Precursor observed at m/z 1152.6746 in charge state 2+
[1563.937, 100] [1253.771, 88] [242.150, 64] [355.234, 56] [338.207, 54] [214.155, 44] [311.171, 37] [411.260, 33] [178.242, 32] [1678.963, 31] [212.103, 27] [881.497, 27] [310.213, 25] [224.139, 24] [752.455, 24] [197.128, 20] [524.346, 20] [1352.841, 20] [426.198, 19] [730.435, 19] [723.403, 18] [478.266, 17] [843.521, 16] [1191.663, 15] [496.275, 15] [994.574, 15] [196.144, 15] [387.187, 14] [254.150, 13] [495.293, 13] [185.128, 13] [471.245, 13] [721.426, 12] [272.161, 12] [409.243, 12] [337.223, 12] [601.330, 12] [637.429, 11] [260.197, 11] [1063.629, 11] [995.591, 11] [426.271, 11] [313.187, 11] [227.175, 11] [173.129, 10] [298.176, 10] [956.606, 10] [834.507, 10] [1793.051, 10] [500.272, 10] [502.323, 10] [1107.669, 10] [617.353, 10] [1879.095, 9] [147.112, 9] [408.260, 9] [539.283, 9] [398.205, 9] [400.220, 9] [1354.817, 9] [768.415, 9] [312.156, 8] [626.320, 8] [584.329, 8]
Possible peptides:
- QLIASLDPNVPSLIILDEILK, 0.99
PTMs: none
Precursor mass error: -0.2 ppm
Explained intensity: 73%
Cleavages seen: 14 of 20
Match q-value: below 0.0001
Peak assignments:
147.112: y1 +K
260.197: y2 +L
502.323: y4 +EI
617.353: y5 +D
730.435: y6 +L
843.521: y7 +I
956.606: y8 +I
1253.771: y11 +PSL
1352.841: y12 +V
1563.937: y14 +PN
1678.963: y15 +D
1879.095: y17 +SL
242.150: b2 +QL
355.234: b3 +I
426.271: b4 +A
224.139: b2-H2O
337.223: b3-H2O
338.207: b3-NH3
408.260: b4-H2O
409.243: b4-NH3
495.293: b5-H2O
496.275: b5-NH3
723.403: b7-H2O
214.155: a2
185.128: int IA
197.128: int VP
212.103: int PN
227.175: int LI
254.150: int IAS-H2O
272.161: int IAS
298.176: int PSL
311.171: int PNV
387.187: int ASLD
398.205: int NVPS
411.260: int PSLI
426.198: int DPNV
471.245: int ILDE
524.346: int PSLII
637.429: int PSLIIL

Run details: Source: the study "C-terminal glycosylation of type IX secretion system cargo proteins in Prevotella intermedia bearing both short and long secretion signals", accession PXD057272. Taxon: Prevotella intermedia ATCC 25611 = DSM 20706. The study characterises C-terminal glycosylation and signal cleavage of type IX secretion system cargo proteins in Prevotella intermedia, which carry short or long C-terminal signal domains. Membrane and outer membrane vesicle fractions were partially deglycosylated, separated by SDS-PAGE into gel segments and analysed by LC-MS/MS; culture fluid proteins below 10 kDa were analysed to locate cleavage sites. Conditions of this sample: strain: ATCC 25611; medium: brain-heart infusion and tryptic soy broth with hemin, vitamin K and cysteine; time: 24 h growth. Proteins were proteolysed with trypsin. Spectrometer: Orbitrap Fusion Lumos.